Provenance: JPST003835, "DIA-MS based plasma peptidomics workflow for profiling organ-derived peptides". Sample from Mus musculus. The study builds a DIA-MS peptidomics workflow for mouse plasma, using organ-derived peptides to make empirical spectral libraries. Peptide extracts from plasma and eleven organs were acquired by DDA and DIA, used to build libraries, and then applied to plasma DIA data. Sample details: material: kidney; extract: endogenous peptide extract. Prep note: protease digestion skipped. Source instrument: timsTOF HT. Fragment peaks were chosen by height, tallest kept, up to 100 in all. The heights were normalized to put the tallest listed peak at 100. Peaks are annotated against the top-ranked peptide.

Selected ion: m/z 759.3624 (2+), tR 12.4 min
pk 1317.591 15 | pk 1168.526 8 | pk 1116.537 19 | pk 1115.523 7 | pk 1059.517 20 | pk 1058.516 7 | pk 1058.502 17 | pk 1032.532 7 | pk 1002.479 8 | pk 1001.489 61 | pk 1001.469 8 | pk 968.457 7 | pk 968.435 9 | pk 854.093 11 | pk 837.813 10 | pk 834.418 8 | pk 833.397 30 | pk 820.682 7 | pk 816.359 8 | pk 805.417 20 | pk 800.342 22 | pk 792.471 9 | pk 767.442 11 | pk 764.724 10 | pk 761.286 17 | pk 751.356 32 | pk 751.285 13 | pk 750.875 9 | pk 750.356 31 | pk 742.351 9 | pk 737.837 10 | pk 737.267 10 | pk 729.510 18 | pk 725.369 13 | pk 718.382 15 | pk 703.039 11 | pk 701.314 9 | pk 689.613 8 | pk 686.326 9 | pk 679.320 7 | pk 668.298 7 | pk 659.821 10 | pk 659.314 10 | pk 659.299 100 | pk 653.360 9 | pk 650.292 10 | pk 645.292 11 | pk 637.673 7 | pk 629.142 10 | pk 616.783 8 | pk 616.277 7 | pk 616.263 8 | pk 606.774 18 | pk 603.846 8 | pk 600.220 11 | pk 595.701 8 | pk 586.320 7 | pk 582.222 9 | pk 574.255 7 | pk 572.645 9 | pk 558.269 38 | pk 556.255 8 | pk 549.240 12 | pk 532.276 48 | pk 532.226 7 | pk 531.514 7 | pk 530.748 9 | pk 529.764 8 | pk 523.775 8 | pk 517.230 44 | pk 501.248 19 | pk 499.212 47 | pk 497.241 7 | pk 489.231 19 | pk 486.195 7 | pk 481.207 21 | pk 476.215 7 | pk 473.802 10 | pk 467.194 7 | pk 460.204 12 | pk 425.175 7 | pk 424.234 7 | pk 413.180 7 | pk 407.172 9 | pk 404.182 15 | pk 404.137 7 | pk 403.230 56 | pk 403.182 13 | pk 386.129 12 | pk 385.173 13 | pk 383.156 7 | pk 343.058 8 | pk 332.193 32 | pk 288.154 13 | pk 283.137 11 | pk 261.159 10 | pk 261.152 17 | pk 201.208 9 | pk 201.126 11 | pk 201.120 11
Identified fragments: y14(2+) = 659.30, y10 = 1001.49, y4 = 403.23, y5 = 532.28, b6-H2O = 499.21, b6 = 517.23, y12(2+) = 558.27, y3 = 332.19, prec-H2O(2+) = 750.36, y8 = 833.40, b9 = 800.34, a6 = 489.23, y10(2+) = 501.25, y13-H2O(2+) = 606.77, y7 = 718.38, y14 = 1317.59, b4 = 403.18, b4-H2O = 385.17, b3 = 288.15, b5 = 460.20, b2 = 201.13, y2 = 261.16, y14-H2O(2+) = 650.29, b11-H2O = 968.44, y11(2+) = 529.76, b13-H2O = 1168.53, y12 = 1115.52, y11 = 1058.52
Proposed sequence: SLSDGGPADSVEAAKN 0.99
Mods: none
Formula: C61H100N18O27
Calculated monoisotopic mass: 1516.7005 Da
Precursor mass error: +6.4 ppm
Bonds covered: 11 of 15
Protein's organism: Mus musculus
Precursor neutral mass: 1516.710 Da
Residues the ladder does not order: S1-L2, P7-A8, S10-V11, K15-N16